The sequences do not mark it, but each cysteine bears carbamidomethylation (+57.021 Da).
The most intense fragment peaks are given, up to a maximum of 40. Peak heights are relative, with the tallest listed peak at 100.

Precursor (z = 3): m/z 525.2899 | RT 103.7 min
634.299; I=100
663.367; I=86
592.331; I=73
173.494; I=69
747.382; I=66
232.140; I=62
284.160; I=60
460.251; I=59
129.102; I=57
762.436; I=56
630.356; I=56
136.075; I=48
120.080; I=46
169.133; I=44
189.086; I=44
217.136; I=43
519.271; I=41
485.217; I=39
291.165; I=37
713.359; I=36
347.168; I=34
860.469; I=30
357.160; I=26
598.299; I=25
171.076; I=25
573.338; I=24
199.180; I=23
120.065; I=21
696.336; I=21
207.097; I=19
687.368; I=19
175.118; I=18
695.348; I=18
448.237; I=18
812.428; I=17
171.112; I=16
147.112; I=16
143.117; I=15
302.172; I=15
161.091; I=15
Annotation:
y1	147.112
y3	291.165
y6	592.331
y7	663.367
y8	762.436
b8	713.359
b9	812.428
b8-H2O	695.348
b8-NH3	696.336
a2	129.102
STI-H2O internal	284.160
STI internal	302.172
Call: GVNQATAAVVASTISGK
Match confidence: high
Explained intensity: 32% | Cleavages seen: 6 of 16 | From protein: Huntingtin-interacting protein 1 (Hip1, Q8VD75) | Stretches of unproven order: G1-A8, S12-I14, S15-G16

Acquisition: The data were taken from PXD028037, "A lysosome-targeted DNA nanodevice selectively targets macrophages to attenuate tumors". Sample: Mus musculus. Proteins were proteolysed with trypsin. Tandem mass spectra were obtained on Orbitrap Fusion Lumos by means of HCD fragmentation.